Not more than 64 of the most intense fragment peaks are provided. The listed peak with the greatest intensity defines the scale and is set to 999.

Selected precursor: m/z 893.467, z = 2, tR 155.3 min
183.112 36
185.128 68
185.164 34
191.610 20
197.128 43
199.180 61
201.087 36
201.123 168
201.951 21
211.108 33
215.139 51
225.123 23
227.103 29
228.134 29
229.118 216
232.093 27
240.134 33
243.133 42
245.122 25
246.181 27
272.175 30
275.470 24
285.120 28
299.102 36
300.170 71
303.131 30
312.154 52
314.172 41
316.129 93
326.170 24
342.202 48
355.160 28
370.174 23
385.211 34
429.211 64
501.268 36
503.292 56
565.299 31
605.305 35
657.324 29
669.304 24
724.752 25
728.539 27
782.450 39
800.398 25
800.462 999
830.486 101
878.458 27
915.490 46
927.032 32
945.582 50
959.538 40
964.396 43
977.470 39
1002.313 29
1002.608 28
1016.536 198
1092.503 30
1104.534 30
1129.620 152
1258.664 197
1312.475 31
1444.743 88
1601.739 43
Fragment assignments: 197.13 = IT-H2O internal | 201.12 = a2 | 211.11 = b2-H2O | 215.14 = IT internal | 225.12 = EI-H2O internal | 228.13 = LN internal | 229.12 = b2 | 243.13 = EI internal | 272.18 = LW-CO internal | 300.17 = LW internal | 316.13 = WE internal | 342.20 = b3 | 429.21 = LWE internal | 503.29 = y4 | 657.32 = b5 | 782.45 = y7-H2O | 800.46 = y7 | 915.49 = y8 | 1016.54 = y9 | 1129.62 = y10 | 1258.66 = y11 | 1444.74 = y12
Likeliest peptide: EVLWEITDPSITLNR
P(correct): 0.90
Alternative assignments: none
PTMs: none
Molecular formula: C80H128N20O26
Calculated mass: 1784.9309 Da
Bond coverage: 8 of 14
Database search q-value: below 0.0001
Measured neutral mass: 1784.919 Da
Stretches of unproven order: E1-V2, P9-I11, T12-R15

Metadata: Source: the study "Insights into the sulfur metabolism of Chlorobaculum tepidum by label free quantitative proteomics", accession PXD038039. Species sampled: Chlorobaculum tepidum TLS. Recorded for this sample: material: whole cell lysate; time: 20 hours post incubation. Protein digestion was performed with trypsin. Fragmented by HCD.